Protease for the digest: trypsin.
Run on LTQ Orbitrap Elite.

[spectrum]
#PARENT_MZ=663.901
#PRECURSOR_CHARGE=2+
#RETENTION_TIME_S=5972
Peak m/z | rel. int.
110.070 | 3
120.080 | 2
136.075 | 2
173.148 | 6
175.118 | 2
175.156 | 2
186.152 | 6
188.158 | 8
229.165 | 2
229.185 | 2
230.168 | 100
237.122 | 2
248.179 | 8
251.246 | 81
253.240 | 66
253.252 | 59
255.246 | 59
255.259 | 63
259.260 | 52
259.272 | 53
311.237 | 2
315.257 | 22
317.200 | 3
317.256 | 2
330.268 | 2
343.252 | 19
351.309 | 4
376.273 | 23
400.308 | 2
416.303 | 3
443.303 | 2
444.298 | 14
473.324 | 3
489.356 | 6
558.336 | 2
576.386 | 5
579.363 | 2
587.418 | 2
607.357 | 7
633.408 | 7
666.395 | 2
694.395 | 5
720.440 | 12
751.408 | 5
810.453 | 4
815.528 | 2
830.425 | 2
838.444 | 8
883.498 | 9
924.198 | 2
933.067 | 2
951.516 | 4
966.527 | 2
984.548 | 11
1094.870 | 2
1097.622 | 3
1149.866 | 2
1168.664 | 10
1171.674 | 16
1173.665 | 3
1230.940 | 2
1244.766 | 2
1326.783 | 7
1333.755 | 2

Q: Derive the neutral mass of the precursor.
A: Subtract 1.00728 from the m/z and multiply the result by 2: 1325.787 Da.

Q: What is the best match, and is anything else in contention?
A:
1) (tmt)-ITYSGSLK(tmt) [99%]

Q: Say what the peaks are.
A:
  136.075 Y immonium
  230.168 intact tag
  315.257 a1
  343.252 b1
  376.273 y1
  416.303 a2
  444.298 b2
  489.356 y2
  576.386 y3
  579.363 a3
  607.357 b3
  633.408 y4
  666.395 a4
  694.395 b4
  720.440 y5
  751.408 b5
  810.453 a6
  838.444 b6
  883.498 y6
  984.548 y7
  1326.783 prec

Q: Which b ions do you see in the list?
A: b1, b2, b3, b4, b5 and b6.

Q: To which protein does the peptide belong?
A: Vitellogenin domain-containing protein (MGAL_10B060088, A0A8B6F476), residues 3543 to 3550.

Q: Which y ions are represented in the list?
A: y1, y2, y3, y4, y5, y6 and y7.